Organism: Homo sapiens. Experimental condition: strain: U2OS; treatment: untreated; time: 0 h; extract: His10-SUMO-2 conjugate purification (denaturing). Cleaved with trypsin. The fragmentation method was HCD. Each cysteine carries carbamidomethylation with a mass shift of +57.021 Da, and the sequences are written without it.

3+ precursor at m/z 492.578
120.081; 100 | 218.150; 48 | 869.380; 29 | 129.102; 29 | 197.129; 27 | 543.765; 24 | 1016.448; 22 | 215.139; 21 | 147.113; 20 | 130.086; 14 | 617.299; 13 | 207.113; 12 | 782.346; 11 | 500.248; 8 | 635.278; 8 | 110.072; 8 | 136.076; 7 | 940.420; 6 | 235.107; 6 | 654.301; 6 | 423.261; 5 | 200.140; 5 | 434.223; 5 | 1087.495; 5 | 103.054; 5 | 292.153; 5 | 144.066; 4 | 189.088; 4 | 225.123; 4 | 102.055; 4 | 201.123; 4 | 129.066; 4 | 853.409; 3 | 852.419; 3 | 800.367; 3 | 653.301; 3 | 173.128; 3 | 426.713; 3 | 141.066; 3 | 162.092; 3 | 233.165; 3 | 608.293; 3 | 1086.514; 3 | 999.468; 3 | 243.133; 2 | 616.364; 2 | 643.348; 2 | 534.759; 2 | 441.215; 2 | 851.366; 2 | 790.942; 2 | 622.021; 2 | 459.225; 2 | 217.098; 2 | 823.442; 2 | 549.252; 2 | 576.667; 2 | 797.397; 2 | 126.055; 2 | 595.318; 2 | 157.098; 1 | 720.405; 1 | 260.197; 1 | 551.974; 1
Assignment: ELFSFFRDTDAK
ID confidence: firm
Bonds covered: 8 of 11; From protein: PHD finger protein 3 (PHF3, Q92576)
What each peak is:
102.055	a1
120.081	imm(F)
129.102	y1-H2O
130.086	y1-NH3
147.113	y1
200.140	y2-H2O
201.123	y2-NH3
207.113	FS-CO internal
215.139	a2
217.098	FS-H2O internal
218.150	y2
225.123	b2-H2O
235.107	FS internal
243.133	b2
426.713	y7^2
434.223	y4
459.225	b4-H2O
500.248	y8^2
534.759	y9-H2O^2
543.765	y9^2
549.252	y5
608.293	y10-H2O^2
617.299	y10^2
852.419	y7
1086.514	y9